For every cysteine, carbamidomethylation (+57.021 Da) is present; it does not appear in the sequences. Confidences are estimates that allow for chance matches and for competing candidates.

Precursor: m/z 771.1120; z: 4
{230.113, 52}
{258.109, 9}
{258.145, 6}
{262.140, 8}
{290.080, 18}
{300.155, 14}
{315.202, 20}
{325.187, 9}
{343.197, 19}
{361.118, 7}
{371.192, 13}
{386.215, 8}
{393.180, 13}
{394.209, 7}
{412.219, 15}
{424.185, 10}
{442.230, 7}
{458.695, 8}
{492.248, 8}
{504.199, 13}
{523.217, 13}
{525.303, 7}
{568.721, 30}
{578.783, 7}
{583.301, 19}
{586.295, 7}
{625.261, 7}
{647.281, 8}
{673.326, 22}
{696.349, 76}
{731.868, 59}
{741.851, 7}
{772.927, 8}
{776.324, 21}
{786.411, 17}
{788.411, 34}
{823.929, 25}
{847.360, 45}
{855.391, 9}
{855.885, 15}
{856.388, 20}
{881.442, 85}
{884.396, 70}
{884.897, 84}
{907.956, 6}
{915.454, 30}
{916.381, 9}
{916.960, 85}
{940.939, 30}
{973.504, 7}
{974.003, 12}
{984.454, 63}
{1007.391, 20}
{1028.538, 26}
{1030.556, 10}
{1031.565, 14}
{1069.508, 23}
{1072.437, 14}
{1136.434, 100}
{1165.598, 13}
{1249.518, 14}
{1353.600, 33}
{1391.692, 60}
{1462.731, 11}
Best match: VRDM[Oxidation]EEACEIAN[Deamidated]AIAPEHLEISAENPR
Certainty: 0.99
Modified residues: oxidation on M4 and deamidation on N12; Formula: C127H205N37O48S2; Theoretical neutral mass: 3080.4179 Da; Taxon: Cupriavidus necator; Precursor neutral mass: 3080.419 Da
Peak annotations:
{230.113, 52} (?)
{258.109, 9} (AN[Deamidated]A internal)
{258.145, 6} (?)
{262.140, 8} (?)
{290.080, 18} (CE internal)
{300.155, 14} (IAN[Deamidated] internal)
{315.202, 20} (?)
{325.187, 9} (?)
{343.197, 19} (?)
{361.118, 7} (EAC internal)
{371.192, 13} (IAN[Deamidated]A internal)
{386.215, 8} (y3)
{393.180, 13} (?)
{394.209, 7} (?)
{412.219, 15} (?)
{424.185, 10} (b7^2+)
{442.230, 7} (?)
{458.695, 8} (?)
{492.248, 8} (?)
{504.199, 13} (b8^2+)
{523.217, 13} (?)
{525.303, 7} (?)
{568.721, 30} (b9^2+)
{578.783, 7} (?)
{583.301, 19} (y10^2+)
{586.295, 7} (y5)
{625.261, 7} (b10^2+)
{647.281, 8} (b5)
{673.326, 22} (y6)
{696.349, 76} (y12^2+)
{731.868, 59} (y13^2+)
{741.851, 7} (?)
{772.927, 8} (?)
{776.324, 21} (b6)
{786.411, 17} (y7)
{788.411, 34} (y14^2+)
{823.929, 25} (y15^2+)
{847.360, 45} (b7)
{855.391, 9} (?)
{855.885, 15} (?)
{856.388, 20} (?)
{881.442, 85} (y16^2+)
{884.396, 70} (?)
{884.897, 84} (?)
{907.956, 6} (y17-H2O^2+)
{915.454, 30} (y8)
{916.381, 9} (?)
{916.960, 85} (y17^2+)
{940.939, 30} (?)
{973.504, 7} (y18^2+)
{974.003, 12} (y18^2+ iso1)
{984.454, 63} (?)
{1007.391, 20} (b8)
{1028.538, 26} (y9)
{1030.556, 10} (?)
{1031.565, 14} (?)
{1069.508, 23} (?)
{1072.437, 14} (b9-CH4SO)
{1136.434, 100} (b9)
{1165.598, 13} (y10)
{1249.518, 14} (b10)
{1353.600, 33} (?)
{1391.692, 60} (y12)
{1462.731, 11} (y13)

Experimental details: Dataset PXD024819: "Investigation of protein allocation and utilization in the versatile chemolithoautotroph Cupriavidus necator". The sample material stems from Cupriavidus necator H16. Sample details: strain: H16 (DSM 428); genome: GCA_000009285.2; material: whole cells; setting: chemostat steady state; medium: minimal medium, ammonium limitation (fructose carbon source); dilution rate: 0.25 per hour. Cleaved with trypsin. For these measurements the instrument was Q Exactive HF and fragmentation was done by HCD.